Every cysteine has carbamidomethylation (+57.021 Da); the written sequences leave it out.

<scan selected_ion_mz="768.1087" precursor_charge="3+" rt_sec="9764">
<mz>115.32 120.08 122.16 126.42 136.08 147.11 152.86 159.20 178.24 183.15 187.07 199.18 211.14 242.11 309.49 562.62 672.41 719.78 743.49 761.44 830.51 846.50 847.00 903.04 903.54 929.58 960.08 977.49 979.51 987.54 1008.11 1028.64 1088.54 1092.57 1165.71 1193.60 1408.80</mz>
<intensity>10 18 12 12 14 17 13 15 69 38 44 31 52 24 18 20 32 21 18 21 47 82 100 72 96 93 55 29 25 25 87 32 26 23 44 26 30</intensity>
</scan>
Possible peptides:
* DATPLLGLIQDHVVSGVLLSVR [0.99]
Error: -0.6 ppm | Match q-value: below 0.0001 | Source protein: DNA-directed RNA polymerase subunit (rpoa-1, G5ED21) | Position in protein: 662-683 | Protein's organism: Caenorhabditis elegans | Precursor neutral mass: 2301.304 Da | Residues whose order the peaks leave open: D1-A2, P4-L5, G7-L8, Q10-D11, S15-R22
Peaks accounted for: int(PL-CO) 183.15; b_2+ 187.07; int(PL) 211.14; y_19+++ 672.41; y_14++ 761.44; y_8+ 830.51; y_16++ 846.50; y_16++ M+1 847.00; y_17++ 903.04; y_17++ M+1 903.54; y_9+ 929.58; y_19++ 1008.11; y_10+ 1028.64; y_11+ 1165.71; y_13+ 1408.80

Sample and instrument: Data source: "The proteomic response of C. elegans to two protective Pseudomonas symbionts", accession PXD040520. The material is from Caenorhabditis elegans. Sample conditions: material: whole body; genotype: wild type; treatment: Escherichia coli OP50 (control); time: 12 h post L4 (young adult); medium: peptone-free medium plates. The sample was digested using trypsin. Acquisition details: instrument Orbitrap Fusion Lumos, fragmentation HCD.